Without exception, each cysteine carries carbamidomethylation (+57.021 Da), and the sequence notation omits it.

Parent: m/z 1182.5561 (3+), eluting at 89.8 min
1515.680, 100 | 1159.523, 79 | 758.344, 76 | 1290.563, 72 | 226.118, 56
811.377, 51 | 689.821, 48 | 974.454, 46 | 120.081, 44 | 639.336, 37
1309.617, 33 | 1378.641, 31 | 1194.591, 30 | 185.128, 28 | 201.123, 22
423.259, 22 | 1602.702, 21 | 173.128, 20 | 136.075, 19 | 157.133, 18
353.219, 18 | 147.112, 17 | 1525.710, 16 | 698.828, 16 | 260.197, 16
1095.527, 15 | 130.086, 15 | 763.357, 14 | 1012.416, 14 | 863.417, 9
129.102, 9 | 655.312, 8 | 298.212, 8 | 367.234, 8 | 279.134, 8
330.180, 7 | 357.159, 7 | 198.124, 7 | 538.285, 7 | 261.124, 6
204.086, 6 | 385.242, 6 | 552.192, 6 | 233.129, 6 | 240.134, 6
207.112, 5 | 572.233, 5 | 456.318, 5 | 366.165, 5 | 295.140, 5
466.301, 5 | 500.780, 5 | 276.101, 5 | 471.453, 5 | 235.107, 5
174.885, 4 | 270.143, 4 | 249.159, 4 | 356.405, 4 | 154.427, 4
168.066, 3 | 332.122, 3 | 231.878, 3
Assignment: ALLSVMDNHNVDSFISLSSPQMGQYGDTDYLK, probability 99%
Modifications: none | Calculated monoisotopic mass: 3544.6490 Da | Error: -0.7 ppm | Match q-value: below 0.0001 | Neutral mass: 3544.646 Da
Assignments:
1515.680, 100 (y13) | 1159.523, 79 (y10) | 758.344, 76 (y13++) | 1290.563, 72 (y11) | 226.118, 56 (int PQ)
811.377, 51 (y7) | 689.821, 48 (b13-H2O++) | 974.454, 46 (?) | 120.081, 44 (imm. F) | 639.336, 37 (y5)
1309.617, 33 (b12) | 1378.641, 31 (b13-H2O) | 1194.591, 30 (b11) | 185.128, 28 (b2) | 201.123, 22 (int LS)
423.259, 22 (y3) | 1602.702, 21 (y14) | 173.128, 20 (int LS-CO) | 136.075, 19 (imm. Y) | 157.133, 18 (a2)
353.219, 18 (?) | 147.112, 17 (y1) | 1525.710, 16 (b14-H2O) | 698.828, 16 (b13++) | 260.197, 16 (y2)
1095.527, 15 (b10) | 130.086, 15 (y1-NH3) | 763.357, 14 (b14-H2O++) | 1012.416, 14 (?) | 863.417, 9 (b16-H2O++)
129.102, 9 (y1-H2O) | 655.312, 8 (b12++) | 298.212, 8 (b3) | 367.234, 8 (b4-H2O) | 279.134, 8 (?)
330.180, 7 (?) | 357.159, 7 (int PQM) | 198.124, 7 (int PQ-CO) | 538.285, 7 (y4) | 261.124, 6 (?)
204.086, 6 (?) | 385.242, 6 (b4) | 552.192, 6 (?) | 233.129, 6 (?) | 240.134, 6 (?)
207.112, 5 (int SF-CO) | 572.233, 5 (?) | 456.318, 5 (?) | 366.165, 5 (?) | 295.140, 5 (?)
466.301, 5 (b5-H2O) | 500.780, 5 (?) | 276.101, 5 (?) | 471.453, 5 (?) | 235.107, 5 (int SF)
174.885, 4 (?) | 270.143, 4 (?) | 249.159, 4 (?) | 356.405, 4 (?) | 154.427, 4 (?)
168.066, 3 (?) | 332.122, 3 (?) | 231.878, 3 (?)

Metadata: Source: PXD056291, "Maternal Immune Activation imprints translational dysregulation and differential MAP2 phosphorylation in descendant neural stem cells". Sample: Mus musculus. Experimental condition: material: neural stem cell line from fetal forebrain. The enzyme used for digestion was trypsin. Mass spectrometer used: Q Exactive.